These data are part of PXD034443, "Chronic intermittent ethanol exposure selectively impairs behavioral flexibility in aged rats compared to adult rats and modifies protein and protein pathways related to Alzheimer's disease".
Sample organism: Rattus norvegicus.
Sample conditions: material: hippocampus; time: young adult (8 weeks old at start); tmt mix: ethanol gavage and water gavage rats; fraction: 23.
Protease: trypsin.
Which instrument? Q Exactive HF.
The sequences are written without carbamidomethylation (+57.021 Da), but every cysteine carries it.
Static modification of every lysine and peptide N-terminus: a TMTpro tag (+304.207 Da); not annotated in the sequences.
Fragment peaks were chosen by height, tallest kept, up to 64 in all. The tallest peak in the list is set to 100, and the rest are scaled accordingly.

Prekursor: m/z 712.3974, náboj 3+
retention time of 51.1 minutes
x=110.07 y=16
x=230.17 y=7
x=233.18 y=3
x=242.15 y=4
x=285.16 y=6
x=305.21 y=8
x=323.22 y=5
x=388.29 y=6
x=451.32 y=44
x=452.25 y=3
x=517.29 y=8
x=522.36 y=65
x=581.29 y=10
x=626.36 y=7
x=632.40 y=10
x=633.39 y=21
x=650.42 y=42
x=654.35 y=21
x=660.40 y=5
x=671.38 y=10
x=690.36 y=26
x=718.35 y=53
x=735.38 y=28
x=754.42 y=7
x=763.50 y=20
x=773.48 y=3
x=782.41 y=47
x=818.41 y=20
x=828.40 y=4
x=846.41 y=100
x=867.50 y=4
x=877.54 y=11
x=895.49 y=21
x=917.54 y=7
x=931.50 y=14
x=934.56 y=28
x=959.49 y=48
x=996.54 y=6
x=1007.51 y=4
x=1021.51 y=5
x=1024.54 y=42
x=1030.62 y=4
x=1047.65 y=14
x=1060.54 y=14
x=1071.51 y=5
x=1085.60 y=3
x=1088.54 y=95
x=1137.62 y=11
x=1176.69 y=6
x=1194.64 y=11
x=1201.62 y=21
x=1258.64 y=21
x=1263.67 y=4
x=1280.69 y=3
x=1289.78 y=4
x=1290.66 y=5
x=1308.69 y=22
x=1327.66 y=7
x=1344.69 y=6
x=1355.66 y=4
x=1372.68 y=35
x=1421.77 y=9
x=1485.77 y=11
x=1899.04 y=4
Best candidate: M[+15.9949]EHQLELGNLQAK (firm)
Modifications: oxidation on M1; Chemical formula: C80[13C]14H157N21[15N]4O28S; Calculated monoisotopic mass: 2134.1702 Da; Precursor error: +0.1 ppm; Share of listed intensity explained: 89%; Cleavages seen: 12 of 12; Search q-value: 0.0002; Taxon: Rattus norvegicus
Assignments:
y1 +K 451.32
y2 +A 522.36
y3 +Q 650.42
y4 +L 763.50
y5 +N 877.54
y6 +G 934.56
y7 +L 1047.65
y8 +E 1176.69
y9 +L 1289.78
b1 +M[+15.9949] 452.25
b2 +E 581.29
b3 +H 718.35
b4 +Q 846.41
b5 +L 959.49
b6 +E 1088.54
b7 +L 1201.62
b8 +G 1258.64
b9 +N 1372.68
b10 +L 1485.77
y3-H2O 632.40
y3-NH3 633.39
y6-NH3 917.54
y7-NH3 1030.62
b2-CH4SO 517.29
b3-CH4SO 654.35
b4-CH4SO 782.41
b4-H2O 828.40
b5-CH4SO 895.49
b6-CH4SO 1024.54
b6-NH3 1071.51
b7-CH4SO 1137.62
b8-CH4SO 1194.64
b9-CH4SO 1308.69
b9-NH3 1355.66
b10-CH4SO 1421.77
a3 690.36
a4 818.41
a5 931.50
a6 1060.54
a9 1344.69
int QL 242.15
int LGN 285.16
Imm-H 110.07
cleaved tag 305.21